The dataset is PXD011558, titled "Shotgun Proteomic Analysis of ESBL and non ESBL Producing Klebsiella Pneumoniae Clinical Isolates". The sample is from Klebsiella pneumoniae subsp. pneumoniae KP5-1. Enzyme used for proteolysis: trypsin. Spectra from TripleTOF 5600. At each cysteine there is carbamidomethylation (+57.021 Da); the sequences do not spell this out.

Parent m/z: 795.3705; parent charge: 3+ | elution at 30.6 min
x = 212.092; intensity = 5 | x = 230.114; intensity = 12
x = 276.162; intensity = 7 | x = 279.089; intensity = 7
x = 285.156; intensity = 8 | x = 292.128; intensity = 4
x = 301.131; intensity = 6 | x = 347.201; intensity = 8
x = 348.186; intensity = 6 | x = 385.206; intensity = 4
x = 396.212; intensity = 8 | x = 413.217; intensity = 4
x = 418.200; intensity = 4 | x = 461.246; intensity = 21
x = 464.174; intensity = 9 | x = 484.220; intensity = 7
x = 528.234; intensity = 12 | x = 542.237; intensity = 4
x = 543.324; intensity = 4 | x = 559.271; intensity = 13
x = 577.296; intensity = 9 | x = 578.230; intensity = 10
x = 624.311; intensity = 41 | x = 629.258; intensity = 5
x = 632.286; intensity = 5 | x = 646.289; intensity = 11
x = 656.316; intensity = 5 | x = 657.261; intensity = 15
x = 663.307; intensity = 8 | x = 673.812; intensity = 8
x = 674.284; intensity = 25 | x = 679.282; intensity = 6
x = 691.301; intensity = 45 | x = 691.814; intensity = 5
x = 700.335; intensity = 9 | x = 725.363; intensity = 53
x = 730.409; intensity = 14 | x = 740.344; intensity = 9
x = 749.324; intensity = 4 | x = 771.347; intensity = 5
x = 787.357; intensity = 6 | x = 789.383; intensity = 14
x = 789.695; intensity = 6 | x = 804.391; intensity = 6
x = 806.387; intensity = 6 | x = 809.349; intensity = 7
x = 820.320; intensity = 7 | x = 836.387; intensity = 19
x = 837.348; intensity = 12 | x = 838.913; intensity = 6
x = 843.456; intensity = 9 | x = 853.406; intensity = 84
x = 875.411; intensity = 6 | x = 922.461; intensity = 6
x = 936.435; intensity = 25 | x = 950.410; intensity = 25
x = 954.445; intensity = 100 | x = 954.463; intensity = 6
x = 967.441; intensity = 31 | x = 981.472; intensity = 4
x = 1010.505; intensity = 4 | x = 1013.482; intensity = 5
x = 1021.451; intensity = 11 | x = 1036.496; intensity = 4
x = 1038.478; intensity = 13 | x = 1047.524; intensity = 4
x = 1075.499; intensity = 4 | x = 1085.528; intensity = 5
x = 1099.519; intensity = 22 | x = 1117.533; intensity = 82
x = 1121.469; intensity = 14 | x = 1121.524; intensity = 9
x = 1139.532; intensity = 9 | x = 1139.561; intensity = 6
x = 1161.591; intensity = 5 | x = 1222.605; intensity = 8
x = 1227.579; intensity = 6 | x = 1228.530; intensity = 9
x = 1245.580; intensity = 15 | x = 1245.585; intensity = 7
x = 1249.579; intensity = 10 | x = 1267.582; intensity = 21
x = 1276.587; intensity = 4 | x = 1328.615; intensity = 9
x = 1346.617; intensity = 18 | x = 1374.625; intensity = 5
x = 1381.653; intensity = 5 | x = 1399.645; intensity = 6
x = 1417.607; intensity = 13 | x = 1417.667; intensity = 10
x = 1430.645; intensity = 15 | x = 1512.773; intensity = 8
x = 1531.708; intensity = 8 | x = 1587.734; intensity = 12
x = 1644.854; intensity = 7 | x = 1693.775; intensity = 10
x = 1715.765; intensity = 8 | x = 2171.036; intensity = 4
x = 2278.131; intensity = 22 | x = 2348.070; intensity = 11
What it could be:
* YDANNIYLATQYTQTYNATR, confident
PTMs: none
Chemical formula: C105H154N28O36
Mass error: -7.7 ppm
Matched intensity: 63%
Backbone bonds with an ion: 15 of 19
Ions assigned: {"230.114": "int. TQ", "276.162": "y2", "279.089": "b2", "292.128": "int. QY", "347.201": "y3", "348.186": "int. YLA", "413.217": "int. ANNI", "418.200": "y7-18^2", "461.246": "y4", "464.174": "b4", "559.271": "y9^2", "578.230": "b5", "624.311": "y5", "663.307": "a6", "673.812": "y11^2", "674.284": "b6-17", "691.301": "b6", "700.335": "y12-18^2", "725.363": "y6", "789.383": "precursor-18^3", "789.695": "precursor-17^3", "836.387": "y7-17", "837.348": "b7-17", "838.913": "y14-17^2", "853.406": "y7", "936.435": "y8-18", "950.410": "b8-17", "954.463": "y8", "967.441": "b8", "1021.451": "b9-17", "1038.478": "b9", "1099.519": "y9-18", "1117.533": "y9", "1121.524": "b10-18", "1139.532": "b10", "1227.579": "y10-18", "1228.530": "y10-17", "1245.585": "y10", "1249.579": "b11-18", "1267.582": "b11", "1328.615": "y11-18", "1346.617": "y11", "1399.645": "y12-18", "1417.667": "y12", "1430.645": "b12", "1512.773": "y13-18", "1531.708": "b13", "1693.775": "y14"}